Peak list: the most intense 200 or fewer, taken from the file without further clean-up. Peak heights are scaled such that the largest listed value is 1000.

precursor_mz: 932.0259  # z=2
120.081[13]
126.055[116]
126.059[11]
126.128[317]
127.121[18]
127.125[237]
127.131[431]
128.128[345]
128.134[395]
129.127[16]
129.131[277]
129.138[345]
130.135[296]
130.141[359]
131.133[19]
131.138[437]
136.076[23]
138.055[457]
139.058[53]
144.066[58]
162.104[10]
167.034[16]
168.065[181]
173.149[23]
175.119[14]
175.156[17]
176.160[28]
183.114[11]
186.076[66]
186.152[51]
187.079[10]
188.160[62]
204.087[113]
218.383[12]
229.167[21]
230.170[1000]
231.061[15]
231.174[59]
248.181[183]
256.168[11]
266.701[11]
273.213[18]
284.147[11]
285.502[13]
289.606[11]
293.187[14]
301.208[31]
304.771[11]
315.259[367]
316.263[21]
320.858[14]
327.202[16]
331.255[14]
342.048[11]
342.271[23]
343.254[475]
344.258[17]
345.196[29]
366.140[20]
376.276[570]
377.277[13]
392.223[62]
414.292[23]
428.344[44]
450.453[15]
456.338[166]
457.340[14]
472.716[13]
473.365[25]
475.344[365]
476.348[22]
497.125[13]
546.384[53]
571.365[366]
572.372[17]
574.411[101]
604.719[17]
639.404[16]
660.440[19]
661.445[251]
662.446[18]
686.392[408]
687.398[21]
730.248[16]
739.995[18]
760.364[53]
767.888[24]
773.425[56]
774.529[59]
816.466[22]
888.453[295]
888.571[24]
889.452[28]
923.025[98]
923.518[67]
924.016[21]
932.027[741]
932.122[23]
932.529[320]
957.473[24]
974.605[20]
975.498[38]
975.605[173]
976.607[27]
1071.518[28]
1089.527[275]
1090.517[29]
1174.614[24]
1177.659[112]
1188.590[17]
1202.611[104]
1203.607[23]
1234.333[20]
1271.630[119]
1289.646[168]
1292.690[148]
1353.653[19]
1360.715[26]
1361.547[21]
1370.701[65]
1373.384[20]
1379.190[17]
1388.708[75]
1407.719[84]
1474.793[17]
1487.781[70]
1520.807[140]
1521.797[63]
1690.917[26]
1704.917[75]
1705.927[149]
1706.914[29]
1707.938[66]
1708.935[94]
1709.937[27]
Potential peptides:
  [TMT6plex]-IIDDSDSNLSVVK[TMT6plex] [weak, 60%]
  [TMT6plex]-ILDDSDSNLSVVK[TMT6plex] [very weak, 35%]
The sequence fits with Ile and with Leu.
Neutral mass: 1862.037 Da
Peaks accounted for for the first candidate: 230.170 = whole tag; 932.027 = precursor²⁺; 376.276 = y1; 343.254 = b1; 131.138 = reporter ion; 127.131 = reporter ion; 686.392 = b4; 128.134 = reporter ion; 315.259 = a1; 571.365 = b3; 475.344 = y2; 130.141 = reporter ion; 129.138 = reporter ion; 128.128 = reporter ion; 932.529 = precursor²⁺ iso1; 126.128 = reporter ion; 130.135 = reporter ion; 888.453 = b6; 129.131 = reporter ion; 1089.527 = b8; 661.445 = y4; 127.125 = reporter ion; 975.605 = y7; 1289.646 = b10; 456.338 = b2; 1292.690 = y10; 1520.807 = y12; 1271.630 = b10-H2O; 1177.659 = y9; 1202.611 = b9; 574.411 = y3; 923.025 = precursor-H2O²⁺; 1407.719 = y11; 1388.708 = b11; 1487.781 = b12; 1370.701 = b11-H2O; 1521.797 = y12 iso1; 231.174 = whole tag iso1; 774.529 = y5; 773.425 = b5; 428.344 = a2; 1071.518 = b8-H2O; 889.452 = b6 iso1; 976.607 = y7 iso1; 1360.715 = a11; 1174.614 = a9; 957.473 = b7-H2O; 888.571 = y6; 1203.607 = b9 iso1; 476.348 = y2 iso1; 316.263 = a1 iso1; 687.398 = b4 iso1; 131.133 = reporter ion; 127.121 = reporter ion; 662.446 = y4 iso1; 344.258 = b1 iso1; 572.372 = b3 iso1; 129.127 = reporter ion; 231.061 = internal DD; 457.340 = b2 iso1; 377.277 = y1 iso1

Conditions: The sample was sourced from Homo sapiens. Sample conditions: material: lung tissue; clinical group: never-smoker lung adenocarcinoma without EGFR or ALK alteration; extract: tryptic peptides, high-pH reversed-phase fraction, global proteome; fraction: 12. The digestion used trypsin. Run on Q Exactive, fragmented with HCD.